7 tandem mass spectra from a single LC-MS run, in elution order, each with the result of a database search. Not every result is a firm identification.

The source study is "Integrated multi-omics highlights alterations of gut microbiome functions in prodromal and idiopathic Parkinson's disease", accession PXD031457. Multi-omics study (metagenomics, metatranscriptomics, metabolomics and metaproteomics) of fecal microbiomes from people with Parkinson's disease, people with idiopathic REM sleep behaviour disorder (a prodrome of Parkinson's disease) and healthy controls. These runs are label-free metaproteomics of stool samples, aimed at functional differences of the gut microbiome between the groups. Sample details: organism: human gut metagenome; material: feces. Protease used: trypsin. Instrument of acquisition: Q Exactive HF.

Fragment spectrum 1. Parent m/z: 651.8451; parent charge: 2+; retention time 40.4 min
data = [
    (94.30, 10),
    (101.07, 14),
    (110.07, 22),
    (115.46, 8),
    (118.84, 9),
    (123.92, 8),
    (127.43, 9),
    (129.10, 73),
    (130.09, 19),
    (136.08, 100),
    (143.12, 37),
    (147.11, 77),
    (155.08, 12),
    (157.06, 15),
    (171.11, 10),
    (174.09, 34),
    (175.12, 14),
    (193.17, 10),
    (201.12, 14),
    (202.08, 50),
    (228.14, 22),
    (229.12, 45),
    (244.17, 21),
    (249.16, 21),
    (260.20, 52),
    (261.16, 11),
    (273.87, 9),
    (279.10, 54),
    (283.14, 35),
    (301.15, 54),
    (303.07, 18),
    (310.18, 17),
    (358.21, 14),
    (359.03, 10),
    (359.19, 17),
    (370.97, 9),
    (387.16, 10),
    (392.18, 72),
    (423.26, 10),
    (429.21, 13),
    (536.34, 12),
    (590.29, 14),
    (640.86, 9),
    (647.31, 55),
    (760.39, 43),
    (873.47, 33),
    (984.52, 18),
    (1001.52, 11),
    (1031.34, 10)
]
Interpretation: NSVQIIGNNTNK as its M+1 isotope
Certainty: 99%
Chemical formula: C53H92N18O20
Fragment ions: imm Q at 101.07, y1-H2O at 129.10, y1-NH3 at 130.09, y1 at 147.11, a2 at 174.09, b2 at 202.08, y2 at 261.16, b3-H2O at 283.14, b3 at 301.15, int GNNT at 387.16, b4 at 429.21, y5 at 590.29, y6 at 647.31, y7 at 760.39, y8 at 873.47

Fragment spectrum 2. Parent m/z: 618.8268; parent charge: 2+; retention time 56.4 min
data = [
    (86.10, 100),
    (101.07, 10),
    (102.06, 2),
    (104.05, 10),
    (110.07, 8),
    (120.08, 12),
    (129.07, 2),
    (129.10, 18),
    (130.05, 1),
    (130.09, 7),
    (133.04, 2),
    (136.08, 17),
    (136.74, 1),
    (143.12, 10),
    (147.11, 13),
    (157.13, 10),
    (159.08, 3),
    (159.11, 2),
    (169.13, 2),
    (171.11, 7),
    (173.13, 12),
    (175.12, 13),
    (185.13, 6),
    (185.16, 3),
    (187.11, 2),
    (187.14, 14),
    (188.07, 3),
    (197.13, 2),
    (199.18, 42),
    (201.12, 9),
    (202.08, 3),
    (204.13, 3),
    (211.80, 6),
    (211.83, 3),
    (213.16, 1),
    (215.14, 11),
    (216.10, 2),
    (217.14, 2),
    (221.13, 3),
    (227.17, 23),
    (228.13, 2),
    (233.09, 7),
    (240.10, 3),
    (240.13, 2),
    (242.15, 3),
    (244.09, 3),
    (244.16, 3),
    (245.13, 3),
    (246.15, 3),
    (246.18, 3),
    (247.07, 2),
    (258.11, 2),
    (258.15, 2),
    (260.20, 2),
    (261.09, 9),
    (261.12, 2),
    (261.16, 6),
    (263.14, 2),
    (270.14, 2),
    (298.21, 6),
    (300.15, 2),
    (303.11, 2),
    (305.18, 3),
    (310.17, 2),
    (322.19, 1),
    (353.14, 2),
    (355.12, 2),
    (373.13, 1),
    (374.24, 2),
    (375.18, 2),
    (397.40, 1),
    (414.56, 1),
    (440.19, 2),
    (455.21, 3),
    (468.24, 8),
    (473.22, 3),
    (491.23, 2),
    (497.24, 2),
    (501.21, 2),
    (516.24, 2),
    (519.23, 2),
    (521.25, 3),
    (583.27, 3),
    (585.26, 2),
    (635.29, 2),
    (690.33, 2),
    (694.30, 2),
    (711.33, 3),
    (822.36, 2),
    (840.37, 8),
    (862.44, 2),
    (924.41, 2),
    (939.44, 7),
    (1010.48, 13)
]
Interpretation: LIAVEQDYTGK
Certainty: 99%
Chemical formula: C55H89N13O19
Precursor error: -0.6 ppm
Fragment ions: imm L/I at 86.10, imm Q at 101.07, imm E at 102.06, y1-H2O at 129.10, y1-NH3 at 130.09, imm Y at 136.08, int AV-CO at 143.12, y1 at 147.11, int IA-CO at 157.13, int TG at 159.08, int AV at 171.11, int IA at 185.13, y2-NH3 at 187.11, a2 at 199.18, y2 at 204.13, int QD-CO at 216.10, b2 at 227.17, int EQ-H2O at 240.10, int QD at 244.09, int EQ at 258.11, b3 at 298.21, int AVE at 300.15, y3 at 305.18, int EQD-H2O at 355.12, int EQD at 373.13, y4 at 468.24, y5 at 583.27, y6-NH3 at 694.30, y6 at 711.33, y7-H2O at 822.36, y7 at 840.37, y8 at 939.44, y9 at 1010.48

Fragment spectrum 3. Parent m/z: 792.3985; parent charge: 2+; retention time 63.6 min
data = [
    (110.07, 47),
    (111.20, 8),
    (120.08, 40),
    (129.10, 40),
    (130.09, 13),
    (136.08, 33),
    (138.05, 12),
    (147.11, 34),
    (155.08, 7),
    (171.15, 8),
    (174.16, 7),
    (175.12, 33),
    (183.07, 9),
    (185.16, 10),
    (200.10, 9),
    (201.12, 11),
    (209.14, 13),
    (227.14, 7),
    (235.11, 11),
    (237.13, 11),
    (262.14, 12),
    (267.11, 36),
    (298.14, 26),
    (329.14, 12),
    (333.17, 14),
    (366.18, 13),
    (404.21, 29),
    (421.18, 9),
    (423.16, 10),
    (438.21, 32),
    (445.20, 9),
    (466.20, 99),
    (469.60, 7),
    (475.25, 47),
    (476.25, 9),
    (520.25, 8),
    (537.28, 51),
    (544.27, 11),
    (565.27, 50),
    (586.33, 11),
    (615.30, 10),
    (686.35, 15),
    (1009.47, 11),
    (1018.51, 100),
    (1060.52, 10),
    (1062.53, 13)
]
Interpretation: AQEHVPAEFVAAADK as its M+1 isotope
Certainty: 99%
Chemical formula: C70H107N19O23
Fragment ions: imm H at 110.07, imm F at 120.08, y1-H2O at 129.10, y1-NH3 at 130.09, y1 at 147.11, b2-NH3 at 183.07, b2 at 200.10, int HV-CO at 209.14, int HV at 237.13, y2 at 262.14, int EH at 267.11, int PAE at 298.14, b3 at 329.14, y3 at 333.17, int EHV at 366.18, y4 at 404.21, a4 at 438.21, int PAEF at 445.20, b4 at 466.20, y5 at 475.25, y5 isotope at 476.25, a5 at 537.28, int PAEFV at 544.27, b5 at 565.27, int PAEFVA at 615.30, b9 at 1009.47, y10 at 1018.51

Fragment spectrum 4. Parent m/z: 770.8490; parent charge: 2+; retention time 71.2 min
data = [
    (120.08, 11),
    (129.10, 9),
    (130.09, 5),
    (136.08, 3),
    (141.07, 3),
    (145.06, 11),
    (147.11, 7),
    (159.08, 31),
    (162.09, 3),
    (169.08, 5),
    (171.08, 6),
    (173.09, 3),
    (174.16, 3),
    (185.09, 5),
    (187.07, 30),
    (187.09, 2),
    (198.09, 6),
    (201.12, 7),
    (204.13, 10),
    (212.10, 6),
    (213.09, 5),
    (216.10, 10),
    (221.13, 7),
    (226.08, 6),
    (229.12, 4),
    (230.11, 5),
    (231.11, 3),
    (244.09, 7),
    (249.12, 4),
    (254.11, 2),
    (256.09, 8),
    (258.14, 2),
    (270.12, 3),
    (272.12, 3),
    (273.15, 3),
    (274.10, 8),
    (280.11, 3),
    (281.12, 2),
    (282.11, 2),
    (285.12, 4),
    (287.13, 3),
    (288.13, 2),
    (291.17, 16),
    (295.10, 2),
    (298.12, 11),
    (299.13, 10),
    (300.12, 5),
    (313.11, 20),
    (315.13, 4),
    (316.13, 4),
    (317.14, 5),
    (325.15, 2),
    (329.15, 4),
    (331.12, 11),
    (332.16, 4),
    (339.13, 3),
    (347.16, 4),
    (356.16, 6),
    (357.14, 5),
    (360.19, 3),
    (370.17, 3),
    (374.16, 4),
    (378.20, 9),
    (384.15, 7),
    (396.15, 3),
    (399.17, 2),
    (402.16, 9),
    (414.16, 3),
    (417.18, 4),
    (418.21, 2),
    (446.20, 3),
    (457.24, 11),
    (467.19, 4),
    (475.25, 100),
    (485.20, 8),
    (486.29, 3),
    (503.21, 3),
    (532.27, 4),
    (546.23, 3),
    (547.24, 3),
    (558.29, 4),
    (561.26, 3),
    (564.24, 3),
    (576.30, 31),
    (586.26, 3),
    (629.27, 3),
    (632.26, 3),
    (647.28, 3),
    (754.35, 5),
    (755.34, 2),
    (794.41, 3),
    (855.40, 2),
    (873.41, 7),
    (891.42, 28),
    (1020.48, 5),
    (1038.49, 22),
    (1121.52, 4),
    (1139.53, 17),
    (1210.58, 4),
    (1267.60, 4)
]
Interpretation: DASGATFT[Formyl]WTPSSGK
Certainty: 90%
Chemical formula: C67H97N17O25
Precursor error: -0.5 ppm
Fragment ions: imm F at 120.08, y1-H2O at 129.10, y1-NH3 at 130.09, int SG at 145.06, y1 at 147.11, a2 at 159.08, int AT at 173.09, int PS at 185.09, b2 at 187.07, int ASG-H2O at 198.09, y2 at 204.13, int GAT-H2O at 212.10, int ASG at 216.10, int TF-CO at 221.13, int GAT at 230.11, int TF-H2O at 231.11, int TF at 249.12, int PSS-H2O at 254.11, b3-H2O at 256.09, int WT-H2O at 270.12, int PSS at 272.12, y3-H2O at 273.15, b3 at 274.10, int ASGA at 287.13, int WT at 288.13, y3 at 291.17, int T[Formyl]W-H2O at 298.12, b4-H2O at 313.11, int T[Formyl]W at 316.13, int SGAT at 317.14, int PSSG at 329.15, b4 at 331.12, y4-H2O at 360.19, a5 at 374.16, y4 at 378.20, b5-H2O at 384.15, int T[Formyl]WT-H2O at 399.17, b5 at 402.16, int T[Formyl]WT at 417.18, y5-H2O at 457.24, y5 at 475.25, b6-H2O at 485.20, b6 at 503.21, y6-H2O at 558.29, int TFT[Formyl]W at 564.24, y6 at 576.30, b7-H2O at 632.26, y8-H2O at 873.41, y8 at 891.42, y9-H2O at 1020.48, y9 at 1038.49, y10-H2O at 1121.52, y10 at 1139.53, y11 at 1210.58, y12 at 1267.60

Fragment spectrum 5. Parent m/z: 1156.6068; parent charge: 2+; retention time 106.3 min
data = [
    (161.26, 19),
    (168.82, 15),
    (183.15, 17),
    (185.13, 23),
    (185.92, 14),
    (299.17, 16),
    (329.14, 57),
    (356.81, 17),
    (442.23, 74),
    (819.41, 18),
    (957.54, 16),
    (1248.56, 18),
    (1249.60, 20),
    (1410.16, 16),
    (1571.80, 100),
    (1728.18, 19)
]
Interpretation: LAEQINAPIIAADATSVEDLEK as its M+1 isotope
Certainty: 60%
Fragment ions: b2 at 185.13, int INA at 299.17, int AEQ at 329.14, b4 at 442.23, y7 at 819.41, y12 at 1248.56, y15 at 1571.80

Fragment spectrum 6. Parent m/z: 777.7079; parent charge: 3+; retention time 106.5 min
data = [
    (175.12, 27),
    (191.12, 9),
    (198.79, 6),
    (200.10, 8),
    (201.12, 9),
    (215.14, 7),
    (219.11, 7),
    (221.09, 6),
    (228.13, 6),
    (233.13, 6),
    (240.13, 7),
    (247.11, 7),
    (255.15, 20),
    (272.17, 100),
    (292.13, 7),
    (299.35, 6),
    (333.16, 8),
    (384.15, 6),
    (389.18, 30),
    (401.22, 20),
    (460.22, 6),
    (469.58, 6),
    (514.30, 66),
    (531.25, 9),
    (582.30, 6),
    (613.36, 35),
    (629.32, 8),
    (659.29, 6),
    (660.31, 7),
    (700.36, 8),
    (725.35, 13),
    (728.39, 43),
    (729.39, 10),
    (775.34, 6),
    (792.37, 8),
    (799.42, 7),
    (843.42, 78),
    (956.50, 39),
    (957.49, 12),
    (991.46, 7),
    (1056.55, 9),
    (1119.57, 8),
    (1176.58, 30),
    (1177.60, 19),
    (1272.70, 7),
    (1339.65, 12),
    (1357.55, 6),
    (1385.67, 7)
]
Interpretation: FANPYQAAQYGYIDDVIEPR as its M+1 isotope
Certainty: 99%
Chemical formula: C107H152N26O33
Fragment ions: y1 at 175.12, a2 at 191.12, int QA at 200.10, b2 at 219.11, int YG at 221.09, y2-NH3 at 255.15, y2 at 272.17, int YQ at 292.13, b3 at 333.16, int YGY at 384.15, int PYQ at 389.18, y3 at 401.22, int PYQA at 460.22, y4 at 514.30, int PYQAA at 531.25, y5 at 613.36, y12-H2O²⁺ at 725.35, y6 at 728.39, y6 isotope at 729.39, b7-NH3 at 775.34, b7 at 792.37, y7 at 843.42, y8 at 956.50, y8 isotope at 957.49, b9 at 991.46, y9 at 1119.57, y10 at 1176.58, y10 isotope at 1177.60, y11 at 1339.65, b12-NH3 at 1357.55

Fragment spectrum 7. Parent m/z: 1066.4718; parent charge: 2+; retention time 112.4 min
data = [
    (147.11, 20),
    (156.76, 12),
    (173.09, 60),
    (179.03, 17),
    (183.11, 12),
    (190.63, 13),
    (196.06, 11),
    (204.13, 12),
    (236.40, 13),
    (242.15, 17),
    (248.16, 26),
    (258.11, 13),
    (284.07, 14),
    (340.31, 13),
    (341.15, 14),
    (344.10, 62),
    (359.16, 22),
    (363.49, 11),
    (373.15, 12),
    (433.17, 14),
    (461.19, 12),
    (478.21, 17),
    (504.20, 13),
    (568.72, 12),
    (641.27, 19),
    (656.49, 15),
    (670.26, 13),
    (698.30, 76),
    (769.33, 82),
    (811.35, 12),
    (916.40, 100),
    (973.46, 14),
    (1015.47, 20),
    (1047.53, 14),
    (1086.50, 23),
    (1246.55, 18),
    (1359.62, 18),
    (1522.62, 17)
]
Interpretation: TAADYSYLC[Carbamidomethyl]AVFAGYDDTK as its M+1 isotope
Certainty: 99%
Chemical formula: C95H135N21O33S
Fragment ions: y1 at 147.11, b2 at 173.09, y2 at 248.16, int AAD at 258.11, b4-H2O at 341.15, b4 at 359.16, y4-NH3 at 461.19, y4 at 478.21, b5-H2O at 504.20, y5 at 641.27, y6 at 698.30, y7 at 769.33, y8 at 916.40, y9 at 1015.47, y10 at 1086.50, y11 at 1246.55, y12 at 1359.62